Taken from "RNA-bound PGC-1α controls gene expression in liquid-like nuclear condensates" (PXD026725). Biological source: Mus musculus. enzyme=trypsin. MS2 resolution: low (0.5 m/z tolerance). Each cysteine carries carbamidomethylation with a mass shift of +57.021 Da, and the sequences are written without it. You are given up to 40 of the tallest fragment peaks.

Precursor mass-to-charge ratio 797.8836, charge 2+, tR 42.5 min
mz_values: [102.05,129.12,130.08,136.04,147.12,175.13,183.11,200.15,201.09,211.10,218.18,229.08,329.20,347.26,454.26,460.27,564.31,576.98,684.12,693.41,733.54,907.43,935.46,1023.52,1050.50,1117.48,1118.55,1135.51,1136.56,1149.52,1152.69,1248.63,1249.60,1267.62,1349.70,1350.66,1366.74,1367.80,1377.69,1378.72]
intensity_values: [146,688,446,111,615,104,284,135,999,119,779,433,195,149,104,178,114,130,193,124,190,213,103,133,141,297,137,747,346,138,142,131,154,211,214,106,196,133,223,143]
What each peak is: {"147.12": "y1 +K", "218.18": "y2 +A", "347.26": "y3 +E", "460.27": "y4 +I", "1023.52": "y8", "1152.69": "y9 +E", "576.98": "y9^2", "1267.62": "y10 +D", "1366.74": "y11 +V", "684.12": "y11^2", "733.54": "y12^2 +V", "229.08": "b2 +EV", "1135.51": "b9", "1248.63": "b10 +I", "1377.69": "b11 +E", "129.12": "y1-18", "200.15": "y2-18", "329.20": "y3-18", "1249.60": "y10-18", "211.10": "b2-18", "1117.48": "b9-18", "102.05": "a1", "201.09": "a2", "1349.70": "y11-17 or a11", "136.04": "immonium Y", "1136.56": "b9 isotope", "1367.80": "y11 isotope", "1378.72": "b11 isotope"}
Match: EVVDEERYDIEAK
Confidence: almost certain
Competing matches: none
PTMs: none
Theoretical neutral mass: 1593.7522 Da
Precursor mass error: +0.3 ppm
Explained intensity: 80%
Bonds covered: 9 of 12
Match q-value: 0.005
Protein match: Troponin I, slow skeletal muscle (Tnni1, Q9WUZ5)
Measured neutral mass: 1593.753 Da
Specificity: one end was not made by the enzyme
Residues the ladder does not order: E6-D9